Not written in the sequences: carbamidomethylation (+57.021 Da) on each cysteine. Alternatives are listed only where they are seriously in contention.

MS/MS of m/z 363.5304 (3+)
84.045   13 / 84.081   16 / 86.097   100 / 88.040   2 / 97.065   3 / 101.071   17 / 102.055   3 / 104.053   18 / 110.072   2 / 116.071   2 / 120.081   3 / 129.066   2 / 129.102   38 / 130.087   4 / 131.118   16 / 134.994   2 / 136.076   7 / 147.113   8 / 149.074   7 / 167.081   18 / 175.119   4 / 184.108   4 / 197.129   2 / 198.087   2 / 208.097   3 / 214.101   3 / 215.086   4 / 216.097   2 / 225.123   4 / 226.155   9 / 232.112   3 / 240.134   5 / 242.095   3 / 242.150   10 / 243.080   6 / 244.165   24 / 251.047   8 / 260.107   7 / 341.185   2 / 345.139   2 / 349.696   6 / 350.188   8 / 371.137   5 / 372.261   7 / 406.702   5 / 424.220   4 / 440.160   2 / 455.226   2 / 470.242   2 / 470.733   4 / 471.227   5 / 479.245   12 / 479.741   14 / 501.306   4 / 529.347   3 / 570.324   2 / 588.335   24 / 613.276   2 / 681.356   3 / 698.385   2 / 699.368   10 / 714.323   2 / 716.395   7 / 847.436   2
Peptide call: LQMQSEKPK
Confidence in the match: 99%
Modifications: none | Explained intensity: 73% | Stretches of unproven order: L1-Q2
Interpreted peaks: 84.045 (immonium E-H2O); 84.081 (immonium K-NH3); 86.097 (immonium L/I); 101.071 (immonium Q); 102.055 (immonium E); 104.053 (immonium M); 129.102 (y1-H2O); 130.087 (y1-NH3); 147.113 (y1); 198.087 (int. QS-H2O); 216.097 (int. QS); 225.123 (b2-NH3); 226.155 (y2-H2O); 232.112 (int. QM-CO); 242.150 (b2); 244.165 (y2); 260.107 (int. QM); 345.139 (int. QSE); 349.696 (y6-H2O++); 350.188 (y6-NH3++); 372.261 (y3); 424.220 (y7++); 479.245 (y8-H2O++); 479.741 (y8-NH3++); 501.306 (y4); 570.324 (y5-H2O); 588.335 (y5); 698.385 (y6-H2O); 699.368 (y6-NH3); 716.395 (y6); 847.436 (y7)

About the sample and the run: Seawater sequentially filtered (10, 3, 0.2 µm); 0.2 µm filter proteins extracted, TCA precipitated, SDS-PAGE separated into 20 gel slices, in-gel trypsin digestion; label-free LC-MS/MS on Q Exactive. The protease used was trypsin. Setup: Q Exactive, HCD.